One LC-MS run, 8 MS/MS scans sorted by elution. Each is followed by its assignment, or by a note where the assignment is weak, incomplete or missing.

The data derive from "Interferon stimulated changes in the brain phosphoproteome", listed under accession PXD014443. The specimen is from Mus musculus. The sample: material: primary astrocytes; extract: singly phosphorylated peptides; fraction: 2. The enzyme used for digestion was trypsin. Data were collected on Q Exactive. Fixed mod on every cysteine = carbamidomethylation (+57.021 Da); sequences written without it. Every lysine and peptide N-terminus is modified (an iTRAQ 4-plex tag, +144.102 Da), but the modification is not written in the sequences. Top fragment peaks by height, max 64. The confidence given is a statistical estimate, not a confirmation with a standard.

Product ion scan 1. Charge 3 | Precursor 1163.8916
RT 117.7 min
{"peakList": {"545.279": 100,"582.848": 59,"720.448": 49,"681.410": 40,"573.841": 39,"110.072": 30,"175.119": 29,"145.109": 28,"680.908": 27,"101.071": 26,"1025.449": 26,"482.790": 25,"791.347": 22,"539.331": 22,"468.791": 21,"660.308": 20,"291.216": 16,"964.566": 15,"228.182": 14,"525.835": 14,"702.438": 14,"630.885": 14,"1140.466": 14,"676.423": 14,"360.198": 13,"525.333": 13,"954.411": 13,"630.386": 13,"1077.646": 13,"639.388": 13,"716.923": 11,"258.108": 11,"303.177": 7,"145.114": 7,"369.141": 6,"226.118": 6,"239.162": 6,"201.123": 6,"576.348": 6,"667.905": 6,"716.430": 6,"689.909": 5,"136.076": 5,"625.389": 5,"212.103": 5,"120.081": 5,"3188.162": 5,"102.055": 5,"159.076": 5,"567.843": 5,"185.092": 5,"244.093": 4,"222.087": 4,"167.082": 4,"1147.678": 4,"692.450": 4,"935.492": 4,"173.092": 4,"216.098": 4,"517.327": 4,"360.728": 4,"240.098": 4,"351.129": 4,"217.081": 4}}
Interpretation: TTTKPFISIT(+79.97)AQSSTESAQDAYMDGQGQR selected as M+2 (confidence 0.45); else TTTKPFIS(+79.97)ITAQSSTESAQDAYMDGQGQR selected as M+2 (confidence 0.25); else TTTKPFISITAQSSTES(+79.97)AQDAYMDGQGQR selected as M+2 (confidence 0.10); else TTTKPFISITAQSS(+79.97)TESAQDAYMDGQGQR selected as M+2 (confidence 0.05)
Too few site-determining ions to place the modification firmly.
Identified fragments (best match): imm. Q 101.071, imm. E 102.055, imm. F 120.081, imm. Y 136.076, cleaved tag 145.109, internal-SA 159.076, y1 175.119, internal-IS 201.123, internal-QS 216.098, internal-ES 217.081, internal-QD 244.093, y2 303.177, y3 360.198, b4 2+ 360.728, b6 2+ 482.790, internal-KPF 517.327, b7 2+ 539.331, y5 545.279, b8-H2O 2+ 573.841, b8 2+ 582.848, b9-H2O 2+ 630.386, b9-H2O 2+ 13C 630.885, b9 2+ 639.388, y6 660.308, b10-H3PO4 2+ 680.908, b10-H3PO4 2+ 13C 681.410, a4 692.450, b4-H2O 702.438, b11-H3PO4 2+ 716.430, b4 720.448, y7 791.347, y8 954.411, b6 964.566, y9 1025.449, b7 1077.646, y10 1140.466

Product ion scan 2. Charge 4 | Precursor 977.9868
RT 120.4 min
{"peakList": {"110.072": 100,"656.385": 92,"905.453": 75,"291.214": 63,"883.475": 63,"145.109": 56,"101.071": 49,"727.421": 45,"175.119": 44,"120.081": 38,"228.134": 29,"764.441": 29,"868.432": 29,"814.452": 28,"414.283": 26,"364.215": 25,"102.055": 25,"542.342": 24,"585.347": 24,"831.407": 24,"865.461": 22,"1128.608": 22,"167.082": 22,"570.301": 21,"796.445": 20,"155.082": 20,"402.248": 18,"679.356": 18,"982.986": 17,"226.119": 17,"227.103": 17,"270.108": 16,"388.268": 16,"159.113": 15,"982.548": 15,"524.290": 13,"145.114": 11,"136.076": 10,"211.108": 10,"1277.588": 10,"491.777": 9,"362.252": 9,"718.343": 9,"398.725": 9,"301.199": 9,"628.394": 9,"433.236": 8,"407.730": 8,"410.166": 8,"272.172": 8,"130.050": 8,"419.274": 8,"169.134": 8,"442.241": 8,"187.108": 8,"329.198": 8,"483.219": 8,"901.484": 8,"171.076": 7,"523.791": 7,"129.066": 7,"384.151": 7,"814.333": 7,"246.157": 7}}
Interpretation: IGVGGGAASSVQVQGDNTSDLDFGAVQRGDPEMEQK selected as M+1 (confidence 0.75); else IGVGGGAASSVQVQGDN(+0.98)TSDLDFGAVQRGDPEMEQK (confidence 0.15)
The 1 Da shift has two readings: isotope or deamidation.
Identified fragments (best match): imm. Q 101.071, imm. E 102.055, imm. F 120.081, internal-GA 129.066, cleaved tag 145.109, internal-SV-CO 159.113, internal-SV 187.108, internal-PE 227.103, internal-VQ 228.134, internal-GDP 270.108, y1 291.214, y2-NH3 402.248, b3 414.283, y2 419.274, b6 585.347, b7 656.385, y4 679.356, b8 727.421, b9-H2O 796.445, b9 814.452, y14 2+ 868.432, b10-H2O 883.475, b10 901.484, y6 905.453, b11-H2O 982.548, b12 1128.608

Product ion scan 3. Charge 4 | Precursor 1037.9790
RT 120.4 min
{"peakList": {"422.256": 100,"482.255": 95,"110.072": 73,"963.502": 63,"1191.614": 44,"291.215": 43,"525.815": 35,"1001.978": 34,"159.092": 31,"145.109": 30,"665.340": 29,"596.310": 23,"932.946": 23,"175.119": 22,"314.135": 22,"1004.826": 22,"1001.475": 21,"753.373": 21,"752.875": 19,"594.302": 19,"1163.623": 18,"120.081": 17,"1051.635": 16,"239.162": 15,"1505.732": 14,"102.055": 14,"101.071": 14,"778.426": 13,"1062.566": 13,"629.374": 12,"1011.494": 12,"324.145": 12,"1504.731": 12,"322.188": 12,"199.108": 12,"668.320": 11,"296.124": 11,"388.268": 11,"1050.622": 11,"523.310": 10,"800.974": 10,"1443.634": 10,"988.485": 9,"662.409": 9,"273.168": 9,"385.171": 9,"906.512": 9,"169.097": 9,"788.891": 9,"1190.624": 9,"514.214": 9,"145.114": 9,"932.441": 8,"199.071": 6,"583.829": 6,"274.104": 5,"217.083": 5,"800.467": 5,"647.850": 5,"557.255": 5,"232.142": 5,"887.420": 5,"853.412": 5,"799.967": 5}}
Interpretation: REFITGDVEPTDAESAWHS(+79.97)ENEEEDKLAGDMK selected as M+1 (confidence 0.60); else REFITGDVEPTDAES(+79.97)AWHSENEEEDKLAGDMK selected as M+1 (confidence 0.30)
Too few site-determining ions to place the modification firmly.
Identified fragments (best match): imm. E 102.055, imm. H 110.072, imm. F 120.081, cleaved tag 145.109, imm. W 159.092, internal-TD-H2O 199.071, internal-PT 199.108, internal-TD 217.083, internal-TGD 274.104, y1 291.215, internal-PTD-H2O 296.124, internal-PTD 314.135, internal-WH 324.145, internal-PTDA 385.171, y2 422.256, b7 2+ 482.255, internal-PTDAE 514.214, y7 2+ 525.815, y4 594.302, b9 2+ 596.310, y9 2+ 647.850, y5 665.340, b12 2+ 752.875, b12 2+ 13C 753.373, y6 778.426, b15-H2O 2+ 887.420, y14-H3PO4 2+ 932.946, b7 963.502, y15-H3PO4 2+ 1001.475, y15-H3PO4 2+ 13C 1001.978, y7 1050.622, b8 1062.566, a9 1163.623, b9 1191.614, b12 1504.731, b12 13C 1505.732

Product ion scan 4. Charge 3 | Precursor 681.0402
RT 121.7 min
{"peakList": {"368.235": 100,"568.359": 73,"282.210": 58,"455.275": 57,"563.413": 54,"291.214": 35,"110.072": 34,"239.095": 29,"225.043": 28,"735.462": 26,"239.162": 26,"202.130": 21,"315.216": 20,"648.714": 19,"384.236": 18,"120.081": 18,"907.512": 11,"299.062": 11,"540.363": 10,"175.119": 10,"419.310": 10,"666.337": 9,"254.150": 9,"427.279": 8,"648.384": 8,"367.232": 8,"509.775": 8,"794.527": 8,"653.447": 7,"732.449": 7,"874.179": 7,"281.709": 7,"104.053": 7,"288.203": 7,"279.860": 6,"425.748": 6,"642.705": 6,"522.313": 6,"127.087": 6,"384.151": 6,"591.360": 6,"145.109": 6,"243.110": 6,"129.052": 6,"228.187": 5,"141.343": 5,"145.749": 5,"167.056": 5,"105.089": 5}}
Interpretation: GIS(+79.97)ALLLNQGN(+0.98)GDKK (confidence 0.90)
Mass error: +0.3 ppm
Order not shown by the fragments: S3-L5, L6-Q9, G12-D13
Identified fragments: cleaved tag 145.109, b1 202.130, internal-NQ 243.110, y2 2+ 282.210, y1 291.214, b2 315.216, y4 2+ 368.235, b3-H3PO4 384.236, y5 2+ 425.748, b4-H3PO4 455.275, y7-NH3 2+ 509.775, y2 563.413, b5-H3PO4 568.359, p-H3PO4 3+ 648.384, p-H3PO4 3+ 13C 648.714, b5 666.337, y4 735.462, b7-H3PO4 794.527, y6 907.512

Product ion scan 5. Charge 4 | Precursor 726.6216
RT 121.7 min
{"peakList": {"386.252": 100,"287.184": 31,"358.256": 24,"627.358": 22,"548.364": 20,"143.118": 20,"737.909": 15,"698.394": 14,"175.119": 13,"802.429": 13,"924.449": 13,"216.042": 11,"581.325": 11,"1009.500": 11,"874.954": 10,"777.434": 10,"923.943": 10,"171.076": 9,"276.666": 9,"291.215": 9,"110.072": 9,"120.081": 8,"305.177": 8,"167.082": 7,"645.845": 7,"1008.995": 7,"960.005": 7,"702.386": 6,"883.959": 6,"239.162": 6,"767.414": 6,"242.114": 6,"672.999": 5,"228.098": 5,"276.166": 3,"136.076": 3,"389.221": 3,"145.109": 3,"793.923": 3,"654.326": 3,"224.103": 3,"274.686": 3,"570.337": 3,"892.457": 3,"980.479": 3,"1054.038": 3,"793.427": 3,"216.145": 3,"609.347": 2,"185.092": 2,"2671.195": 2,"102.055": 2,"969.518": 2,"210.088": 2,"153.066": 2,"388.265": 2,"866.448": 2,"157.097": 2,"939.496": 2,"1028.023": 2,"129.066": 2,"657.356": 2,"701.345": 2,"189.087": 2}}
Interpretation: AAVPSGASTGIY(+79.97)EALELRDNDKTR selected as M+1 (confidence 0.45); else AAVPSGAS(+79.97)TGIYEALELRDNDKTR selected as M+1 (confidence 0.40); else AAVPSGAST(+79.97)GIYEALELRDNDKTR selected as M+1 (confidence 0.10)
Too few site-determining ions to place the modification firmly.
Identified fragments (best match): imm. E 102.055, internal-GA 129.066, imm. Y 136.076, cleaved tag 145.109, internal-PS-CO 157.097, internal-PS-H2O 167.082, internal-ST-H2O 171.076, y1 175.119, internal-PS 185.092, internal-ST 189.087, imm. Y(ph) 216.042, b1 216.145, internal-PSG-H2O 224.103, internal-PSG 242.114, y3 2+ 274.686, y2 276.166, b2 287.184, a3 358.256, b3 386.252, y5 2+ 389.221, y3 548.364, b5 570.337, y8 2+ 581.325, b6-H2O 609.347, b6 627.358, y9 2+ 645.845, y15 3+ 672.999, b7 698.394, y10 2+ 702.386, y11 2+ 737.909, b8-H2O 767.414, y5 777.434, y12-H2O 2+ 793.427, y12-NH3 2+ 793.923, y12 2+ 802.429, y6 892.457, y13 2+ 923.943, y13 2+ 13C 924.449, y14 2+ 980.479, y15 2+ 1008.995, y15 2+ 13C 1009.500

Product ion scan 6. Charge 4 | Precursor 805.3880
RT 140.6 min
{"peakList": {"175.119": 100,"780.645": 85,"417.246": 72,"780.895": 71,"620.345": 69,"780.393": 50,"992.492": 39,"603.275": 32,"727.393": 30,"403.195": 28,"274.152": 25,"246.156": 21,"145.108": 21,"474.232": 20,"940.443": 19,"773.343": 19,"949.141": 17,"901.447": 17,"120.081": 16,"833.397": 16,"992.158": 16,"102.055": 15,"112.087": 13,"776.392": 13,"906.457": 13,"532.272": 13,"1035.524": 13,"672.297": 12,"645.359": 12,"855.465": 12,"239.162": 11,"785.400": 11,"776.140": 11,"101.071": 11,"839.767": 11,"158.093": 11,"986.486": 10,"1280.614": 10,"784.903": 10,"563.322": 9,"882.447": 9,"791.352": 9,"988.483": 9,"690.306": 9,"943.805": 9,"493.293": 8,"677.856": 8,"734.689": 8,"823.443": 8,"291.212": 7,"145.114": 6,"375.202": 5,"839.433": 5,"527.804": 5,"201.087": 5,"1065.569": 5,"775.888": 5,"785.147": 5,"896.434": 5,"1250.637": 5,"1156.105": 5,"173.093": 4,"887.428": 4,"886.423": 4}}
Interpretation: EEAESTLQSFRQDVDNAS(+79.97)LARLDLER selected as M+2 (confidence 0.99)
Order not shown by the fragments: L7-Q12, V14-D15, N16-S18, L19-R21, L24-E25
Identified fragments: imm. Q 101.071, imm. E 102.055, imm. R-NH3 112.087, imm. F 120.081, cleaved tag 145.108, y1-NH3 158.093, internal-EA-CO 173.093, y1 175.119, internal-EA 201.087, a1 246.156, b1 274.152, a2 375.202, b2 403.195, y3 417.246, b3 474.232, y8 2+ 493.293, y9-H3PO4 2+ 527.804, y4 532.272, y10-H3PO4 2+ 563.322, b4 603.275, y11-H3PO4 2+ 620.345, y5 645.359, b5-H2O 672.297, y12-H3PO4 2+ 677.856, b5 690.306, y13-H3PO4 2+ 727.393, b6-H2O 773.343, b12 2+ 775.888, b12 2+ 13C 776.392, p-H3PO4 4+ 780.393, p-H3PO4 4+ 13C 780.645, p-H3PO4 4+ 13C2 780.895, y14-H3PO4 2+ 784.903, y14-H3PO4 2+ 13C 785.400, b6 791.352, b13 2+ 833.397, y7-NH3 855.465, b7-H2O 886.423, b7-H2O 13C 887.428, b15 2+ 940.443

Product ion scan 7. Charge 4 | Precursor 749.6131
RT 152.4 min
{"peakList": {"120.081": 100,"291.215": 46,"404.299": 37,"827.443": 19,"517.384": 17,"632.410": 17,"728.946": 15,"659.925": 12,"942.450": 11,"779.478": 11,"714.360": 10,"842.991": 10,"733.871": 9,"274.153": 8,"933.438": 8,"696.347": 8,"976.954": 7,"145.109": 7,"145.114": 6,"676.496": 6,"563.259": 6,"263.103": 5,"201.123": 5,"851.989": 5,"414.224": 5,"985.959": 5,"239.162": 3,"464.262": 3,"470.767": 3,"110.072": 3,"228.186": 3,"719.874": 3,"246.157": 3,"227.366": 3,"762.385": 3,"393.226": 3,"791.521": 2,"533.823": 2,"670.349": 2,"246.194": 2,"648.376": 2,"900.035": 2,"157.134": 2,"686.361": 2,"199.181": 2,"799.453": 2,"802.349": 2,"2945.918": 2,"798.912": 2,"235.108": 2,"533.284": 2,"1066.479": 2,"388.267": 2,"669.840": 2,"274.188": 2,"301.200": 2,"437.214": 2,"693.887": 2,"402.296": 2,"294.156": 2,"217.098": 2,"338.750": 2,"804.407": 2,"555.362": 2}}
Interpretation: EYGS(+79.97)TSSIDKQGTSGDSFFDLLK selected as M+1 (confidence 0.45); else EYGSTS(+79.97)SIDKQGTSGDSFFDLLK selected as M+1 (confidence 0.25); else EYGSTSS(+79.97)IDKQGTSGDSFFDLLK selected as M+1 (confidence 0.15); else EYGST(+79.97)SSIDKQGTSGDSFFDLLK selected as M+1 (confidence 0.10)
Too few site-determining ions to place the modification firmly.
Identified fragments (best match): imm. F 120.081, cleaved tag 145.109, internal-SI 201.123, internal-SF-H2O 217.098, internal-SF 235.108, a1 246.157, internal-FD 263.103, b1 274.153, y1-NH3 274.188, y1 291.215, y2 404.299, b2 437.214, y3 517.384, b4-H3PO4 563.259, y4 632.410, b10-H3PO4 2+ 669.840, b11-H3PO4 2+ 733.871, b12-H3PO4 2+ 762.385, y5 779.478, b16-H3PO4 2+ 942.450, b17-H3PO4 2+ 985.959, b9-H3PO4 1066.479

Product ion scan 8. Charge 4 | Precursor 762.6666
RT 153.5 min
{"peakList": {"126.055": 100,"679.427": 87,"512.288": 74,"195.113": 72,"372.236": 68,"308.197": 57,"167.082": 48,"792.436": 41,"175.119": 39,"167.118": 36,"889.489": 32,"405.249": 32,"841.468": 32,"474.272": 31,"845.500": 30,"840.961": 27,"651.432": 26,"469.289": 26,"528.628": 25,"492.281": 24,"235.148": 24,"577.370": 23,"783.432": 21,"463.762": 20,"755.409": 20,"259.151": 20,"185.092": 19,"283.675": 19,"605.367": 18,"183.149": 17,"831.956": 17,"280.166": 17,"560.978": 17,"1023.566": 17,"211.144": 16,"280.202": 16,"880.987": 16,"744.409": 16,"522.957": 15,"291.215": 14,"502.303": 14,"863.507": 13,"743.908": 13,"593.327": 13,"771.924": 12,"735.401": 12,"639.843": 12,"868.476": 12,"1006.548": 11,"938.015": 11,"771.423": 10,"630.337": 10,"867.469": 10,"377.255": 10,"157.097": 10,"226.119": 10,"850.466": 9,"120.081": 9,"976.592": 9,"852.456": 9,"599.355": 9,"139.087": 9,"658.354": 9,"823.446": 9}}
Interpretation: NLPPLPSLPPPPPPLPSS(+79.97)PPPTSVNRR selected as M+2 (confidence 0.80); else NLPPLPSLPPPPPPLPS(+79.97)SPPPTSVNRR selected as M+2 (confidence 0.15)
Too few site-determining ions to place the modification firmly.
Identified fragments (best match): y1 175.119, b1 259.151, internal-LPP 308.197, b2 372.236, internal-PPLP 405.249, y8 2+ 463.762, b3 469.289, internal-PPLPS 492.281, internal-PPPPL 502.303, y9 2+ 512.288, internal-PPPPPL 599.355, internal-PPLPSL 605.367, a5 651.432, b5 679.427, y14-H3PO4 2+ 743.908, y14-H3PO4 2+ 13C 744.409, y15-H3PO4 2+ 792.436, y16-H3PO4 2+ 840.961, y16-H3PO4 2+ 13C 841.468, b7-H2O 845.500, b7 863.507, y17-H3PO4 2+ 889.489, y18-H3PO4 2+ 938.015, b8 976.592, y9-NH3 1006.548, y9 1023.566